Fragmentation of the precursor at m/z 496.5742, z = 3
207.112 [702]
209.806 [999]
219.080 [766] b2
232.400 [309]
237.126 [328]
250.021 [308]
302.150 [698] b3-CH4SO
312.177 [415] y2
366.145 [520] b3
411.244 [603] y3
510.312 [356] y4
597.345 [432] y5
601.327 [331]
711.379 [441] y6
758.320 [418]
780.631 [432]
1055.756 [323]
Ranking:
* M[+15.9949]AFPGQENSVVHR	99%
Calculated monoisotopic mass: 1486.6987 Da
Precursor mass error: +1.4 ppm
Matched intensity: 50%
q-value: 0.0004
Neutral mass: 1486.701 Da
Order not shown by the fragments: M1-A2, P4-E7, H12-R13

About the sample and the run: The study's record names Synechococcus sp. and Picosynechococcus sp. PCC 7002. Recorded for this sample: strain: PCC 7002; material: cells; medium: A+ medium, 37 °C, continuous light; treatment: biotin-phenol 2.5 mM 30 min then H2O2 10 mM 1 min (APEX2 labelling); extract: streptavidin enrichment of biotinylated proteins, on-bead trypsin digest. The enzyme used for digestion was trypsin. The mass spectrometer used for acquisition was Q Exactive HF-X. Fragment m/z values are singly charged equivalents where a charge could be assigned, and as recorded otherwise.